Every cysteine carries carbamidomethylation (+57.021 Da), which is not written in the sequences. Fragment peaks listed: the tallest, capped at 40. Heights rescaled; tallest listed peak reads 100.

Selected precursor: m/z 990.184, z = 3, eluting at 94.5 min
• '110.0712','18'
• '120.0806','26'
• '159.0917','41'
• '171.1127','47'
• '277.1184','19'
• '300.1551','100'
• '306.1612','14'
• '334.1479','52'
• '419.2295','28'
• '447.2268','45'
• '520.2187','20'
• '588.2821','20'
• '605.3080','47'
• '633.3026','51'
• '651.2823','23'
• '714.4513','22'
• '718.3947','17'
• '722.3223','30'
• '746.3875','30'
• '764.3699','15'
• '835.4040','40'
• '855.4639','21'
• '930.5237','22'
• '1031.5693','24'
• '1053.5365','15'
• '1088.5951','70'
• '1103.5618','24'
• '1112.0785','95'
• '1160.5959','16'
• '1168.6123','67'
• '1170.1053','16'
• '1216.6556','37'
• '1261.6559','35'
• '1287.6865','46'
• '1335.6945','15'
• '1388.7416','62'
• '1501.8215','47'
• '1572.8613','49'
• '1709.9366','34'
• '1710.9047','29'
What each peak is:
y6: 714.4513
y8: 930.5237
y9: 1031.5693
y10: 1088.5951
y11: 1216.6556
y12: 1287.6865
y13: 1388.7416
y14: 1501.8215
y15: 1572.8613
y16^2+: 855.4639
y21^2+: 1112.0785
y22^2+: 1168.6123
y23^2+: 1261.6559
b2: 171.1127
b3: 300.1551
b4: 447.2268
b5: 633.3026
b6: 746.3875
y21-17^2+: 1103.5618
a4: 419.2295
a5: 605.3080
a6: 718.3947
EF internal: 277.1184
GEFW internal: 520.2187
imm H: 110.0712
imm F: 120.0806
imm W: 159.0917
Plausible peptides:
1) LGEFWLGNDNIHALTAQGTSELRVDLV (near certain, 99%)
Modified residues: none
Formula: C132H206N36O42
Calculated mass: 2967.5090 Da
Intensity explained: 78%
Bonds covered: 15 of 26
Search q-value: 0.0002
Protein: Ficolin-2 (FCN2, Q15485)
Position in protein: 170-196
Protein's organism: Homo sapiens
Observed mass: 2967.530 Da
Order not fixed by the main ion series: L1-G2, G7-I11, S20-E21, L22-V27

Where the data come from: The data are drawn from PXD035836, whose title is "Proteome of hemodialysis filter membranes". Biological source: Homo sapiens. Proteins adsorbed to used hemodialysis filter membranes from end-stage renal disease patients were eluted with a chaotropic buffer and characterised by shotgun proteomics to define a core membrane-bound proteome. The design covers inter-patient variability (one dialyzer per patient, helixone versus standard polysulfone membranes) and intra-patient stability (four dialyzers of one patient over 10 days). Sample details: material: hemodialysis membrane eluate; clinical group: end stage renal disease; treatment: hemodialysis; extract: chaotropic buffer elution; time: day 5; method: Orbitrap Exploris 480 with FAIMS. Digestion: trypsin. Fragmentation mode: HCD.